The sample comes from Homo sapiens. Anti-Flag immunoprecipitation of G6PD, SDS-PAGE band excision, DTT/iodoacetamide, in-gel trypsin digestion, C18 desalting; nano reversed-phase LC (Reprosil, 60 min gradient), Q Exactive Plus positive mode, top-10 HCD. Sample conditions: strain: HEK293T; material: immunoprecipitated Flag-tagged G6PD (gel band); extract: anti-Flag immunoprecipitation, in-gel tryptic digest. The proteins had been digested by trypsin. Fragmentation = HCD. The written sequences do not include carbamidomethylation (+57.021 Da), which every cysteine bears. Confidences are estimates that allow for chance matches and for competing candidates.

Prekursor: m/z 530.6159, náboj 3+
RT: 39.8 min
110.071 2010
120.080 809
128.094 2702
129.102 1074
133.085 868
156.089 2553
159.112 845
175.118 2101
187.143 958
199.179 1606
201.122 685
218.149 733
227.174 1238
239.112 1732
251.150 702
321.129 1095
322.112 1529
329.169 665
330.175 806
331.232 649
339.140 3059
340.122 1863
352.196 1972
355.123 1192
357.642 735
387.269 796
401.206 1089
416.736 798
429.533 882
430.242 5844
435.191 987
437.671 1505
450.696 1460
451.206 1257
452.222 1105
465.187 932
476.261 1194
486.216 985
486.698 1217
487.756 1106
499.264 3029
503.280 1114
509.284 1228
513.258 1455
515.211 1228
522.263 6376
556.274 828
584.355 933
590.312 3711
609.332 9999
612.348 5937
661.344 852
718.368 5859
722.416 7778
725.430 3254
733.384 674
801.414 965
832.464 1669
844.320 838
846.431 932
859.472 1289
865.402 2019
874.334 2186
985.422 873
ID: THIFIIM(+15.99)GASGDLAK
Assignment confidence: near certain
Modified residues: oxidation on M7 | Calculated monoisotopic mass: 1588.8283 Da | Error: -1.5 ppm | Intensity explained: 31% | Cleavages seen: 11 of 14 | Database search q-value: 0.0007 | Precursor neutral mass: 1588.826 Da
Peak identities: 218.149 y2; 331.232 y3; 503.280 y5; 590.312 y6; 661.344 y7; 718.368 y8; 865.402 y9; 239.112 b2; 352.196 b3; 499.264 b4; 612.348 b5; 725.430 b6; 129.102 y1-H2O; 201.122 y2-NH3; 584.355 a5; 509.284 p-CH4SO+++; 110.071 imm(H); 120.080 imm(F)